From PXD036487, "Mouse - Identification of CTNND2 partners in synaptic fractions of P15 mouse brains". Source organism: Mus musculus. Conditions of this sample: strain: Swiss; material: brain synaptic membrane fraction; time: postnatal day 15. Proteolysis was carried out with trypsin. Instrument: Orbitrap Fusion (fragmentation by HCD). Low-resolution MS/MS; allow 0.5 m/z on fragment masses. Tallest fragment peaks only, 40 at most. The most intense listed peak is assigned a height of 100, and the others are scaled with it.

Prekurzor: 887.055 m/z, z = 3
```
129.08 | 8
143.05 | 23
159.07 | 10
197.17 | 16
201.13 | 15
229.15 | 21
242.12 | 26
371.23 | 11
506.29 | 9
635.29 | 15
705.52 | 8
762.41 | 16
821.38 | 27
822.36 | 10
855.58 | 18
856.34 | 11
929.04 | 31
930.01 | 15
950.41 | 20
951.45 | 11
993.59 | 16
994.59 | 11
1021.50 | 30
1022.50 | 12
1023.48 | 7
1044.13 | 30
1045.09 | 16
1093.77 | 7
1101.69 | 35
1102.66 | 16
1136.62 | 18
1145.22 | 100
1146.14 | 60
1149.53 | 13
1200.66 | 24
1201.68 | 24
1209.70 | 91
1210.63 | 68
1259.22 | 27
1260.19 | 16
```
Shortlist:
1. AAVESDTEFWDKMQAEWEEMAR	99%
Calculated mass: 2658.1367 Da
Bond coverage: 13 of 21
Source protein: PEX5-related protein (Pex5l, Q8C437)
Organism: Mus musculus
Residues whose order the peaks leave open: F9-W10, D11-M13, A15-E16, E19-R22
Peak assignments: 143.05 b2 | 159.07 Imm-W | 229.15 y2-NH3 | 242.12 b3 | 371.23 b4 | 506.29 y4 | 635.29 y5 | 762.41 y12^2+ | 821.38 y6 | 822.36 y6 M+1 | 855.58 y13^2+ or b15^2+ | 929.04 y14^2+ | 950.41 y7 or b9 | 993.59 y15^2+ | 1021.50 y8 | 1022.50 y8 M+1 | 1044.13 y16^2+ | 1101.69 y17^2+ | 1136.62 b10 or y18-NH3^2+ | 1145.22 y18^2+ | 1149.53 y9 | 1200.66 y19-H2O^2+ | 1209.70 y19^2+ | 1259.22 y20^2+